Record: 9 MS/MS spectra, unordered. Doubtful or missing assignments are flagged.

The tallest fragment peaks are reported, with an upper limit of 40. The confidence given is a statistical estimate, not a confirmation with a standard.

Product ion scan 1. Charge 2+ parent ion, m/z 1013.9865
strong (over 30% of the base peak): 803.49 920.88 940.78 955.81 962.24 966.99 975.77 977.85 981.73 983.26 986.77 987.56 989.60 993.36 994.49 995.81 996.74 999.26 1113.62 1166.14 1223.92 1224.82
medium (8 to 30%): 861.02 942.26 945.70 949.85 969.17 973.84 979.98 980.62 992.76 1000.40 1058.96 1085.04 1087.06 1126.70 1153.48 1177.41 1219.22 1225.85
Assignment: VSHTSYQPHGEAPLSSSNK isolated at M+1
How sure: 45%
Runners-up: nothing close
Observed mass: 2025.958 Da (M+1 peak)
Interpreted peaks: 803.49 y8 or b7; 989.60 y10; 1126.70 y11

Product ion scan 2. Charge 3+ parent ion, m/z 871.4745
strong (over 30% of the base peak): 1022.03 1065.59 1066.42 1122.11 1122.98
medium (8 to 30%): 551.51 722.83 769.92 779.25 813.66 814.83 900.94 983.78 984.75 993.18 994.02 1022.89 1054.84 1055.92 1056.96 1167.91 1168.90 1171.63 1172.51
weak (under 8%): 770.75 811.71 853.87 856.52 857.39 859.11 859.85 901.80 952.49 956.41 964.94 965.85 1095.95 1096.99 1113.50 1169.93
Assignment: IGVVLSGGQAPGGHN(deam)VIAGLFDYLQK isolated at M+1
How sure: 50%
Runners-up: nothing close
Observed mass: 2611.402 Da (M+1 peak)
Interpreted peaks: 551.51 y4; 811.71 b9; 813.66 y6; 956.41 y18-H2O++; 983.78 y8; 1022.03 y20++; 1054.84 y9; 1055.92 y9 iso1; 1065.59 y21++; 1122.11 y22++; 1167.91 y10; 1168.90 y10 iso1; 1171.63 y23++

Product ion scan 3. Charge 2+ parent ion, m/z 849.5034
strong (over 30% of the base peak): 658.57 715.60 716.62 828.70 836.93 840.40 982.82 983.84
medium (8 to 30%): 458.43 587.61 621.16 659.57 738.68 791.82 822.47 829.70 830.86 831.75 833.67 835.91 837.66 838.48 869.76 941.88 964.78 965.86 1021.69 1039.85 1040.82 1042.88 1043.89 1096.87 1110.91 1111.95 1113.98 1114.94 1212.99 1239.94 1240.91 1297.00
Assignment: GAATAIVATLLGAEGLLR isolated at M+1
How sure: 99%
Runners-up: nothing close
Cleavages seen: 10 of 17 | Observed mass: 1696.992 Da (M+1 peak)
Interpreted peaks: 458.43 y4; 587.61 y5; 658.57 y6; 659.57 y6 iso1; 715.60 y7; 716.62 y7 iso1; 738.68 b9-H2O; 828.70 y8; 829.70 y8 iso1; 840.40 p-H2O++; 869.76 b10; 941.88 y9; 964.78 b11-H2O; 982.82 b11; 1039.85 b12; 1040.82 b12 iso1; 1042.88 y10; 1096.87 y11-NH3; 1110.91 b13; 1111.95 b13 iso1; 1113.98 y11; 1212.99 y12; 1239.94 b14; 1240.91 b14 iso1; 1297.00 b15

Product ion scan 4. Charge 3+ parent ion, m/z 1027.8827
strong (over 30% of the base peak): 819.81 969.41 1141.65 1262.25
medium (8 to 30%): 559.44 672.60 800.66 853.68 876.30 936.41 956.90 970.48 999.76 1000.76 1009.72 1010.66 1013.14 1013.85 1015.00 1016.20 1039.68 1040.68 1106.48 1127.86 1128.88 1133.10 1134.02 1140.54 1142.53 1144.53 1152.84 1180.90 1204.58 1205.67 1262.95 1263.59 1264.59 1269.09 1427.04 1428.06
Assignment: SGLPPLQ(deam)TPTSTPTGFLSGLTNIQLPWEK
How sure: 15%
Runners-up: SGLPPLQTPTSTPTGFLSGLTN(deam)IQLPWEK - 10%; SGLPPLQTPTSTPTGFLSGLTNIQLPWEK isolated at M+1 - 10%
Observed mass: 3080.626 Da
Interpreted peaks under the best match: 559.44 y4; 672.60 y5; 800.66 y6; 1009.72 y8-H2O; 1010.66 y8-NH3; 1141.65 b23++; 1144.53 y21++; 1205.67 b24++; 1262.25 b25++

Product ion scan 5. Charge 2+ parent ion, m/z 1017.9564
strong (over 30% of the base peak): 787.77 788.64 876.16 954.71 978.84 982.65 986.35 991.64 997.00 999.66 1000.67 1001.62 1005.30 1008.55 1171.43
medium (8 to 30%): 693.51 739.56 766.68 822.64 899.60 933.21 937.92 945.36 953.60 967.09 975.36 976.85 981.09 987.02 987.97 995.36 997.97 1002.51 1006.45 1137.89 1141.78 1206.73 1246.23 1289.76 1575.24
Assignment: GLNPEEEEESVEN(deam)GSSLSK
How sure: 50%
Runners-up: nothing close
Observed mass: 2033.898 Da
Interpreted peaks: 693.51 y7; 822.64 y8; 876.16 y16++; 933.21 y17++; 1008.55 y10; 1137.89 y11

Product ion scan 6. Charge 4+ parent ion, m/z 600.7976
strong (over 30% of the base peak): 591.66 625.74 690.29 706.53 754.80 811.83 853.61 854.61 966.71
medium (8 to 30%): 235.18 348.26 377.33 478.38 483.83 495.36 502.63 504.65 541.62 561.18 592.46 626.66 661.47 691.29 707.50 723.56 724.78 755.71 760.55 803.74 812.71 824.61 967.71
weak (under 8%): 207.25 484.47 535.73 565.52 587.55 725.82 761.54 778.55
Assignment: EDRYDVNEEELRPYFSLPK isolated at M+1
How sure: 30%
Runners-up: nothing close
Observed mass: 2399.161 Da (M+1 peak)
Interpreted peaks: 541.62 y13+++; 561.18 y9++; 591.66 y5; 625.74 y10++; 690.29 y11++; 754.80 y12++; 778.55 b6; 811.83 y13++

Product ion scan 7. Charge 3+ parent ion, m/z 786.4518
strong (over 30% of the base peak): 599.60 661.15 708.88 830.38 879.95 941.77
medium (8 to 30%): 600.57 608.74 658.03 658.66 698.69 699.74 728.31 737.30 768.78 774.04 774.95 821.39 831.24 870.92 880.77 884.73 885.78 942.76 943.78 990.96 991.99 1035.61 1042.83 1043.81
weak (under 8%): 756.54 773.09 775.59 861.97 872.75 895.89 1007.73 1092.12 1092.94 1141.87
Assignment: RPTFGILESTLVTGWVPTIIR isolated at M+1
How sure: 90%
Runners-up: nothing close
Cleavages seen: 6 of 20 | Observed mass: 2356.334 Da (M+1 peak)
Interpreted peaks: 599.60 y5; 600.57 y5 iso1; 608.74 b11++; 658.03 b12++; 698.69 y6; 708.88 b13++; 737.30 b14++; 830.38 b15++; 879.95 b16++; 884.73 y7; 885.78 y7 iso1; 941.77 y8; 942.76 y8 iso1; 1042.83 y9; 1043.81 y9 iso1; 1141.87 y10

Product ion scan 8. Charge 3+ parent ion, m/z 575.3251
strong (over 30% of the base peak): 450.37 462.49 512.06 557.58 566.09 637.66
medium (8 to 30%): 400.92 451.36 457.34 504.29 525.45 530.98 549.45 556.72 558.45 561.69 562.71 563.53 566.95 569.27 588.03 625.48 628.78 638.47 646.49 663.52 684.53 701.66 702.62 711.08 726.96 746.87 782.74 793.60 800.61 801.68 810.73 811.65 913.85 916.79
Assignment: ASLSQTLVLFNVFAGR isolated at M+1
How sure: 99%
Runners-up: nothing close
Cleavages seen: 8 of 15 | Observed mass: 1722.953 Da (M+1 peak)
Interpreted peaks: 400.92 b8++; 450.37 y4; 451.36 y4 iso1; 462.49 y8++; 512.06 y9++; 530.98 b10++; 549.45 y5; 588.03 b11++; 637.66 b12++; 646.49 y6-NH3; 663.52 y6; 684.53 b7-NH3; 701.66 b7; 711.08 b13++; 746.87 b14++; 793.60 y7-NH3; 800.61 b8; 801.68 b8 iso1; 810.73 y7; 811.65 y7 iso1; 913.85 b9

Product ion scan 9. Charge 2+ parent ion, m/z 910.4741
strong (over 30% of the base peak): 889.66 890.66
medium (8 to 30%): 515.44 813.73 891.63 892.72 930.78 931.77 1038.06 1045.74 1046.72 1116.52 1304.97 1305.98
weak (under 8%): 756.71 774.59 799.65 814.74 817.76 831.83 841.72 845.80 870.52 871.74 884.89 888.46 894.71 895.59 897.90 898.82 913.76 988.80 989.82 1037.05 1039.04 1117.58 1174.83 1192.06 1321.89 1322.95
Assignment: ATVLIFEGVPNYPDAGR isolated at M+1
How sure: 90%
Runners-up: nothing close
Cleavages seen: 6 of 16 | Observed mass: 1818.934 Da (M+1 peak)
Interpreted peaks: 515.44 y5; 756.71 b7-H2O; 813.73 b8-H2O; 814.74 b8-H2O iso1; 831.83 b8; 889.66 y8; 890.66 y8 iso1; 913.76 b9-NH3; 930.78 b9; 988.80 y9; 1045.74 y10; 1046.72 y10 iso1; 1174.83 y11; 1304.97 b12; 1305.98 b12 iso1; 1321.89 y12; 1322.95 y12 iso1

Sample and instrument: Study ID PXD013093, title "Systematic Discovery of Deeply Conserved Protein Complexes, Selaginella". The sample was obtained from Selaginella moellendorffii. Cleavage enzyme: trypsin. These spectra were measured on Orbitrap Fusion Lumos. Expect fragment mass errors of up to 0.5 m/z.